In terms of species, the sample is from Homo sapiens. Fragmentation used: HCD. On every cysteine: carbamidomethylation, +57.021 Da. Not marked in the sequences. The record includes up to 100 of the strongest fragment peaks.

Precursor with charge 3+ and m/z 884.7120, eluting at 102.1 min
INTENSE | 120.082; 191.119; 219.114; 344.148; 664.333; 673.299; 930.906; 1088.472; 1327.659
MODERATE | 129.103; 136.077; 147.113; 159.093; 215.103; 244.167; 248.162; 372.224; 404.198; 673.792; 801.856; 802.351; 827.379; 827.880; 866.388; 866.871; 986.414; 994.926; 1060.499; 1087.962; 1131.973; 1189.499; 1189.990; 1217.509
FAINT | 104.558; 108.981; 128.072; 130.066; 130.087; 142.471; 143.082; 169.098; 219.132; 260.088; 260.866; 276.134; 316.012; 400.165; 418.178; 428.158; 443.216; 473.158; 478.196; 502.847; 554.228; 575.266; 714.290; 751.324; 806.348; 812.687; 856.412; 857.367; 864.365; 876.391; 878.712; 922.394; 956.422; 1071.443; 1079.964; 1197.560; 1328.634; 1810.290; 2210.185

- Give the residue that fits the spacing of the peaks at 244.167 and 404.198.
  The gap equals 160.031 and corresponds to cysteine (C) with carbamidomethylation, which has a residue mass of 160.031.

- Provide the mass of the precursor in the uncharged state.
  Multiplying (m/z − 1.00728) by 3 gives a neutral mass of 2651.114 Da.

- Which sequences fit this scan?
  AFGN(+0.98)SWQEETRPGCGATEPGDCPK
Match confidence: fairly confident

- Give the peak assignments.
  {"147.113": "y1", "244.167": "y2", "404.198": "y3", "673.299": "y6", "802.351": "y7", "751.324": "y14^2+", "801.856": "y15^2+", "866.388": "y16^2+", "930.906": "y17^2+", "994.926": "y18^2+", "1087.962": "y19^2+", "1217.509": "y22^2+", "219.114": "b2", "276.134": "b3", "478.196": "b5", "129.103": "y1-H2O", "130.087": "y1-NH3", "956.422": "y9-H2O", "857.367": "y16-H2O^2+", "922.394": "y17-NH3^2+", "986.414": "y18-NH3^2+", "866.871": "b16-NH3^2+", "191.119": "a2", "878.712": "p-H2O^3+", "260.088": "int GN(+0.98)S", "120.082": "imm(F)", "159.093": "imm(W)", "1088.472": "y19^2+ M+1"}

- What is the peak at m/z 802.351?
  Peak m/z 802.351 -> y7: the last 7 residues (EPGDCPK), charge 1+.

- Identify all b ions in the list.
  b2, b3 and b5.

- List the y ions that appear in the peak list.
  y1, y2, y3, y6, y7, y14, y15, y16, y17, y18, y19 and y22.